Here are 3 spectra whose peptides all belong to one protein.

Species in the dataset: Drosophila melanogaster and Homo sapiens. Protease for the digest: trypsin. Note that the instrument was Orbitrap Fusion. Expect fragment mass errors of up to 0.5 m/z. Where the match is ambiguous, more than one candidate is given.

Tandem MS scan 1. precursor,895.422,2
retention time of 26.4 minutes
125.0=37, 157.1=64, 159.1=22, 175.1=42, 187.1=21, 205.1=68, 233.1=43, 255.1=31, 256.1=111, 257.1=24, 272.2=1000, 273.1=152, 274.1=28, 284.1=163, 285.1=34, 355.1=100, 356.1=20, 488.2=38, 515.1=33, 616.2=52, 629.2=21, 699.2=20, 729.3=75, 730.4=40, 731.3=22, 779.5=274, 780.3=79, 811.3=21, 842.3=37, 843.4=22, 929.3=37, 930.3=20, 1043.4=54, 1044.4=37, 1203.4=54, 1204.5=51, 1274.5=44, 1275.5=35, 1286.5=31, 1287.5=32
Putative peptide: TMPWAC(cam)NSILQTDPR
ID confidence: 99%
Also possible: none close
Annotated peaks: 157.1 (y1-H2O+), 159.1 (W immonium), 175.1 (y1+), 205.1 (a2+), 233.1 (b2+), 255.1 (y2-NH3+), 272.2 (y2+), 488.2 (y4+), 616.2 (y5+), 779.5 (y13++), 842.3 (y7+), 929.3 (y8+), 1043.4 (y9+), 1203.4 (y10+), 1204.5 (y10+ M+1)

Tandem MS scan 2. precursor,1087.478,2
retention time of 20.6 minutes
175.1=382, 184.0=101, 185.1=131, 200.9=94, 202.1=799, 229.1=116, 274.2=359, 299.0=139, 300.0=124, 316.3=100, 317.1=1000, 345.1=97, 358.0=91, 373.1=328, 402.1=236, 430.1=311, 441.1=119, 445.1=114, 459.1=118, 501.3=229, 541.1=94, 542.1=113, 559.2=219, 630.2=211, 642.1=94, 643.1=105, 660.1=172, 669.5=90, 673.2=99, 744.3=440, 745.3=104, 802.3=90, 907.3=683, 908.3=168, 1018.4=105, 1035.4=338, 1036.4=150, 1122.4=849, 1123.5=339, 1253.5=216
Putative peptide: NSDIETC(cam)TMSQYNEQVVR
ID confidence: 99%
Also possible: none close
Annotated peaks: 175.1 (y1+), 184.0 (b2-H2O+), 185.1 (b2-NH3+), 202.1 (b2+), 274.2 (y2+), 299.0 (b3-H2O+), 317.1 (b3+), 373.1 (y3+), 402.1 (a4+), 430.1 (b4+), 501.3 (y4+), 541.1 (b5-H2O+), 542.1 (b5-NH3+), 559.2 (b5+), 630.2 (y5+), 642.1 (b6-H2O+), 643.1 (b6-NH3+), 660.1 (b6+), 744.3 (y6+), 745.3 (y6+ M+1), 802.3 (b7-H2O+), 907.3 (y7+), 908.3 (y7+ M+1), 1018.4 (y8-NH3+), 1035.4 (y8+), 1036.4 (y8+ M+1), 1122.4 (y9+), 1123.5 (y9+ M+1), 1253.5 (y10+)

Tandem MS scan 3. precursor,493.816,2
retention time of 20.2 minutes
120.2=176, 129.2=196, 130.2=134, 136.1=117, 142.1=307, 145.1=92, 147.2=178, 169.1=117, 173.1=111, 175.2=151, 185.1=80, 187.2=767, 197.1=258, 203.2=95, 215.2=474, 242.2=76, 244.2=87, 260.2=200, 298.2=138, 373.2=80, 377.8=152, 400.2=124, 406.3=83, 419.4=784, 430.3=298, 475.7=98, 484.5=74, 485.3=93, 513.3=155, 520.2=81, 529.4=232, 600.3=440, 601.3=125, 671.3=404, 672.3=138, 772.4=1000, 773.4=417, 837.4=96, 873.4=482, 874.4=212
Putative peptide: ITTAAVGILK
ID confidence: 99%
Also possible: none close
Annotated peaks: 129.2 (y1-H2O+), 147.2 (y1+), 187.2 (a2+), 197.1 (b2-H2O+), 215.2 (b2+), 242.2 (y2-H2O+), 260.2 (y2+), 298.2 (b3-H2O+), 373.2 (y3+), 430.3 (y4+), 529.4 (y5+), 600.3 (y6+), 601.3 (y6+ M+1), 671.3 (y7+), 672.3 (y7+ M+1), 772.4 (y8+), 773.4 (y8+ M+1), 873.4 (y9+), 874.4 (y9+ M+1)

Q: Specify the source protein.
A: Uncharacterized protein, isoform B (Dmel\CG10600, B7YZX6, Drosophila melanogaster).

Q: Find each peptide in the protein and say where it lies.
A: NSDIETCTMSQYNEQVVR (625-642), TMPWACNSILQTDPR (687-701), ITTAAVGILK (774-783).

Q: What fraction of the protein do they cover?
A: The covered part amounts to 43 of 1406 residues (3%).